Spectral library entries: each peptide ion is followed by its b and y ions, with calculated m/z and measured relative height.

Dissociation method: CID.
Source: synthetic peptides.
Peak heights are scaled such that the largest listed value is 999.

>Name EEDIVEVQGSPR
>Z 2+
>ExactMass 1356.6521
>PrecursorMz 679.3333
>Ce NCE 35
peak_mz  Relative intensity  Ion
259.092  21  b2
272.172  234  y2
322.180  1  y6^2+
359.204  180  y3
374.119  65  b3
416.225  593  y4
436.235  10  y8^2+
487.203  130  b4
492.777  8  y9^2+
544.284  720  y5
550.291  29  y10^2+
586.272  308  b5
643.352  443  y6
715.314  145  b6
772.395  999  y7
814.383  245  b7
871.463  775  y8
942.441  216  b8
984.547  60  y9
999.463  141  b9
1086.495  241  b10
1099.574  101  y10
1183.548  4  b11

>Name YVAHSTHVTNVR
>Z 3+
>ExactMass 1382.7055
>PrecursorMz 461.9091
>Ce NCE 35
peak_mz  Relative intensity  Ion
137.597  4  y2^2+
175.119  9  y1
236.121  35  b4^2+
245.143  2  y4^2+
263.139  95  b2
274.187  5  y2
294.677  13  y5^2+
334.176  16  b3
363.206  52  y6^2+
388.230  28  y3
398.690  79  b7^2+
413.730  18  y7^2+
448.225  95  b8^2+
457.246  1  y8^2+
471.235  10  b4
489.278  181  y4
498.749  10  b9^2+
525.776  131  y9^2+
555.770  7  b10^2+
558.267  6  b5
561.294  999  y10^2+
588.346  97  y5
605.304  11  b11^2+
610.828  86  y11^2+
659.315  6  b6
725.405  14  y6
796.374  31  b7
826.453  17  y7
895.442  5  b8
913.485  32  y8
996.490  1  b9
1050.544  1  y9

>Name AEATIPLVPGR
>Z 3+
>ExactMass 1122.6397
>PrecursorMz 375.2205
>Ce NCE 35
peak_mz  Relative intensity  Ion
165.100  113  y3^2+
175.119  999  y1
201.087  195  b2
214.634  25  y4^2+
232.140  38  y2
271.176  12  y5^2+
272.124  89  b3
319.703  273  y6^2+
329.193  584  y3
376.245  3  y7^2+
428.262  72  y4
462.287  95  y9^2+
486.256  71  b5
526.809  7  y10^2+
541.346  25  y5
583.309  27  b6
638.398  16  y6
696.393  83  b7
751.482  4  y7
795.461  20  b8

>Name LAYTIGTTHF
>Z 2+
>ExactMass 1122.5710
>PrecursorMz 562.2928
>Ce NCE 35
peak_mz  Relative intensity  Ion
166.086  283  y1
185.128  512  b2
303.145  999  y2
338.177  36  y6^2+
348.192  450  b3
404.193  545  y3
449.239  924  b4
505.241  806  y4
619.345  262  b6
675.346  725  y6
776.394  598  y7
821.440  102  b8
939.457  468  y8
958.499  263  b9
1010.494  11  y9

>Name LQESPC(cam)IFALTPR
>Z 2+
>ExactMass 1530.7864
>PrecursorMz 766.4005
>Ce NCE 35
peak_mz  Relative intensity  Ion
242.150  149  b2
272.172  157  y2
371.193  104  b3
373.219  511  y3
409.250  2  y7^2+
458.225  178  b4
486.303  115  y4
489.266  1  y8^2+
537.792  80  y9^2+
555.277  9  b5
557.341  293  y5
581.308  29  y10^2+
645.829  32  y11^2+
704.409  322  y6
709.858  66  y12^2+
715.308  37  b6
817.493  58  y7
828.392  145  b7
975.460  147  b8
977.524  43  y8
1046.498  85  b9
1074.576  999  y9
1159.582  527  b10
1161.609  474  y10
1260.629  215  b11
1290.651  658  y11
1357.682  4  b12
1418.710  1  y12

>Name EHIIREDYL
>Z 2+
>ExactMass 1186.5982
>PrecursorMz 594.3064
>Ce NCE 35
peak_mz  Relative intensity  Ion
247.142  1  b4^2+
267.109  208  b2
295.165  211  y2
325.193  1  b5^2+
348.172  4  y5^2+
380.193  289  b3
389.714  16  b6^2+
404.714  4  y6^2+
410.192  7  y3
447.227  206  b7^2+
461.256  6  y7^2+
493.277  81  b4
528.759  999  b8^2+
529.785  191  y8^2+
539.235  30  y4
649.378  47  b5
695.336  489  y5
778.421  21  b6
808.420  499  y6
893.448  172  b7
921.504  545  y7
1056.511  46  b8
1058.563  1  y8

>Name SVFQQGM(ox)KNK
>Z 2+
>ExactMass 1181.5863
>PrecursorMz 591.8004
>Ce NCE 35
peak_mz  Relative intensity  Ion
187.108  43  b2
261.156  124  y2
297.157  10  y5^2+
334.176  55  b3
361.187  5  y6^2+
389.251  51  y3
425.216  47  y7^2+
462.235  45  b4
498.750  999  y8^2+
518.748  48  b9^2+
536.286  51  y4
548.284  73  y9^2+
593.308  1  y5
647.315  12  b6
721.366  132  y6
794.350  21  b7
849.425  89  y7
922.445  38  b8
996.493  151  y8
1036.488  129  b9
1095.562  2  y9

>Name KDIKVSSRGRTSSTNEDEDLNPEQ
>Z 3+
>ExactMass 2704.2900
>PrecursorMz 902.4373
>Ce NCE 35
peak_mz  Relative intensity  Ion
276.119  1  y2
336.208  1  b6^2+
357.213  6  b3
373.172  100  y3
457.775  10  b8^2+
485.308  5  b4
486.285  6  b9^2+
487.215  12  y4
564.336  3  b10^2+
584.377  5  b5
600.299  10  y5
658.376  5  b12^2+
671.409  2  b6
715.326  13  y6
752.416  5  b14^2+
758.441  6  b7
809.437  28  b15^2+
867.874  18  y15^2+
873.958  101  b16^2+
896.385  3  y16^2+
914.542  4  b8
931.472  142  b17^2+
959.395  3  y8
971.563  1  b9
995.993  38  b18^2+
1053.506  125  b19^2+
1061.468  32  y19^2+
1088.438  9  y9
1110.049  104  b20^2+
1111.002  56  y20^2+
1127.664  3  b10
1167.070  999  b21^2+
1175.049  26  y21^2+
1202.481  2  y10
1215.596  44  b22^2+
1228.712  5  b11
1231.591  167  y22^2+
1289.105  72  y23^2+
1303.528  13  y11
1315.744  1  b12
1402.776  2  b13
1477.593  1  y13
1578.640  2  y14
1734.741  1  y15
1746.909  1  b16
1791.763  1  y16

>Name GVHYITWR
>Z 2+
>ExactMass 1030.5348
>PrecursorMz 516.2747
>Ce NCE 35
peak_mz  Relative intensity  Ion
157.097  6  b2
175.119  35  y1
229.113  12  b4^2+
285.655  7  b5^2+
288.169  7  y4^2+
294.156  155  b3
336.179  1  b6^2+
361.198  35  y2
429.219  56  b7^2+
438.230  999  y6^2+
457.219  104  b4
462.246  123  y3
570.303  58  b5
575.330  230  y4
671.351  24  b6
738.393  400  y5
857.430  26  b7
875.452  36  y6